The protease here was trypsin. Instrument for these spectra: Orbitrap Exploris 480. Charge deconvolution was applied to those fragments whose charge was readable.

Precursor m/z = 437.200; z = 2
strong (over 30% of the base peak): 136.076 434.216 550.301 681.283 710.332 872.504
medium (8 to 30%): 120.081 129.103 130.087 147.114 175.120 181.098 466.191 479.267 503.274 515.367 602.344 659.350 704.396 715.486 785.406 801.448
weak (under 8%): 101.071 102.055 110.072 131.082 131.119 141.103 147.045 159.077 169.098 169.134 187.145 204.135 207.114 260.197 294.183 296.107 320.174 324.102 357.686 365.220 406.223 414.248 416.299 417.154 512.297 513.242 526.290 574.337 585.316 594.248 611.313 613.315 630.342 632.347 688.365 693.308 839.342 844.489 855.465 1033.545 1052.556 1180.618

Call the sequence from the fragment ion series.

The precursor is at m/z 437.200, its charge is 2+, and its neutral mass is 872.385 Da.

y-ion series, C-terminus onward, starting at 19.018 (water plus a proton):
y1 147.114: +128.096 = K
y2 294.183: +147.069 = F
y3 365.220: +71.037 = A
y4 479.267: +114.047 = N
y5 550.301: +71.034 = A
y6 710.332: +160.031 = C(+57.02)
MH+ minus the last y ion: 163.06 = Y

Sequence matched: YC[Carbamidomethyl]ANAFK (theoretical mass 872.385 Da).

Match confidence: near certain, 99%
Identified fragments: 147.114 is y(1) +K; 294.183 is y(2) +F; 365.220 is y(3) +A; 479.267 is y(4) +N; 550.301 is y(5) +A; 710.332 is y(6) +C[Carbamidomethyl]; 324.102 is b(2) +YC[Carbamidomethyl]; 129.103 is y(1)-H2O; 130.087 is y(1)-NH3; 693.308 is y(6)-NH3; 296.107 is a(2); 120.081 is Imm-F; 136.076 is Imm-Y